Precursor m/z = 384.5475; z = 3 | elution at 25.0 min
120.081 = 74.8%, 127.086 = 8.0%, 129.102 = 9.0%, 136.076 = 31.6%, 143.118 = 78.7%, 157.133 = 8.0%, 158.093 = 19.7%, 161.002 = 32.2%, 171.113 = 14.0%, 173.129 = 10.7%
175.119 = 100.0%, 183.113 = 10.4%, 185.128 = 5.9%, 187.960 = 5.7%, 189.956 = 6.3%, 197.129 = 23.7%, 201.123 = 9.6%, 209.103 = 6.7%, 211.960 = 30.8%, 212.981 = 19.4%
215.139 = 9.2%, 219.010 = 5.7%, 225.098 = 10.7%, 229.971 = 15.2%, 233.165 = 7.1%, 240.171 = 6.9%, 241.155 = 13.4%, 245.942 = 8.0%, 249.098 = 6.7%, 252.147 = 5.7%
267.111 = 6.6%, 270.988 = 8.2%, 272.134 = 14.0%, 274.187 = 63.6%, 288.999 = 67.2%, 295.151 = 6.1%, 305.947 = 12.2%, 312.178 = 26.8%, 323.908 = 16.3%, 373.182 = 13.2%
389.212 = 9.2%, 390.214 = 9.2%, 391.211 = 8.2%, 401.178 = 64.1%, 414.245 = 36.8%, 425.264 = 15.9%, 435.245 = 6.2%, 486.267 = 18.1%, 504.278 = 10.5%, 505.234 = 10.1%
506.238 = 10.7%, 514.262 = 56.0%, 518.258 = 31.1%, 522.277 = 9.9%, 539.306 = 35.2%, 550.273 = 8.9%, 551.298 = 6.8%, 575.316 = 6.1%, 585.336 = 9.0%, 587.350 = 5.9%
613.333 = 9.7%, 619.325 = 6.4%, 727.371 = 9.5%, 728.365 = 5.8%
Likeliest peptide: RDELVNIHR 99%
Formula: C48H82N18O15; Calculated monoisotopic mass: 1150.6207 Da; Mass error: -0.0 ppm; Matched intensity: 33%; Backbone bonds with an ion: 7 of 8; Protein's organism: Salpingoeca rosetta; Neutral mass: 1150.621 Da; Order not shown by the fragments: R1-D2
Explained peaks: 175.119 y1 | 312.178 y2 | 425.264 y3 | 539.306 y4 | 272.134 b2 | 401.178 b3 | 514.262 b4 | 613.333 b5 | 727.371 b6 | 158.093 y1-NH3 | 295.151 y2-NH3 | 522.277 y4-NH3 | 373.182 a3 | 486.267 a4 | 585.336 a5

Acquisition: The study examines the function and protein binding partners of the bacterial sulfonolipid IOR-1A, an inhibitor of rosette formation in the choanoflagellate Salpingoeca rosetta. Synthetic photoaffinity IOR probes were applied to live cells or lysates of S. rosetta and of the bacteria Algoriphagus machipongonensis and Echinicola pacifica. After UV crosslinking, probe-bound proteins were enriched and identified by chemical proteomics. Digest: trypsin.